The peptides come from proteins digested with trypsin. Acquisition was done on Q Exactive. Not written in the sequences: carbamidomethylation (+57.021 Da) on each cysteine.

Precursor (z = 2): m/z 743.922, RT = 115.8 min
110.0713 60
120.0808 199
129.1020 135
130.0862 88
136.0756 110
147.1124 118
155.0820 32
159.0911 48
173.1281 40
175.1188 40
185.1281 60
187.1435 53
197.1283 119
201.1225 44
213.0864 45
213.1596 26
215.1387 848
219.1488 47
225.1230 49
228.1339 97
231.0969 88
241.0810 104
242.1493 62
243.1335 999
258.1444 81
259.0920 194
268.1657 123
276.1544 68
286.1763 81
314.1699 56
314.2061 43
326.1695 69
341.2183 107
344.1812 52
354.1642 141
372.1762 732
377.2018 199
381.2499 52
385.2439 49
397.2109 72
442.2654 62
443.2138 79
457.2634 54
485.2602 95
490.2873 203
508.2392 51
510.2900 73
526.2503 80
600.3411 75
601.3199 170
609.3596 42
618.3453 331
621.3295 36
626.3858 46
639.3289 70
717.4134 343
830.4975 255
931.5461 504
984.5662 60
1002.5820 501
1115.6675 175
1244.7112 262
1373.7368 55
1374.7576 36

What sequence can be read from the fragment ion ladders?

The precursor ion at m/z 743.922 carries charge 2+, so its neutral mass is 1485.829 Da.

The y series is read from the C-terminus and starts from water plus a proton (19.018):
y1 147.1124: +128.0946 = K
y2 276.1544: +129.0420 = E
y3 377.2018: +101.0474 = T
y4 490.2873: +113.0855 = L/I
y5 618.3453: +128.0580 = Q
y6 717.4134: +99.0681 = V
y7 830.4975: +113.0841 = L/I
y8 931.5461: +101.0486 = T
y9 1002.5820: +71.0359 = A
y10 1115.6675: +113.0855 = L/I
y11 1244.7112: +129.0437 = E
Last y ion to whole peptide (MH+): 242.13 = a gap (could be E + L/I, or K + N, in either order)

b ladder (N-terminus first), start = proton (1.007):
b2 243.1335: +242.1262 = a gap (could be E + L/I, or K + N, in either order)
b3 372.1762: +129.0427 = E
b4 485.2602: +113.0840 = L/I

Putting the steps together: <gap 242.1262>ELATLVQLTEK. This is not a full sequence. Read L as L or I.

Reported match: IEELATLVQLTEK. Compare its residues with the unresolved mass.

242.1262 = IE (calculated 242.127)
Calculated mass 1485.829 Da; observed 1485.829 Da.

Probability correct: 0.99
Peak annotations:
147.11 y(1)
276.15 y(2)
377.20 y(3)
490.29 y(4)
618.35 y(5)
717.41 y(6)
830.50 y(7)
931.55 y(8)
1002.58 y(9)
1115.67 y(10)
1244.71 y(11)
243.13 b(2)
372.18 b(3)
485.26 b(4)
129.10 y(1)-H2O
130.09 y(1)-NH3
258.14 y(2)-H2O
601.32 y(5)-NH3
984.57 y(9)-H2O
225.12 b(2)-H2O
354.16 b(3)-H2O
639.33 b(6)-H2O
215.14 a(2)
344.18 a(3)
457.26 a(4)
185.13 int. LA
213.09 int. TE-H2O
213.16 int. LV
228.13 int. VQ
231.10 int. TE
241.08 int. EE-H2O
242.15 int. QL
259.09 int. EE
268.17 int. LAT-H2O
286.18 int. LAT
314.17 int. ELA
314.21 int. TLV
341.22 int. LVQ
385.24 int. ATLV
442.27 int. TLVQ
443.21 int. EELA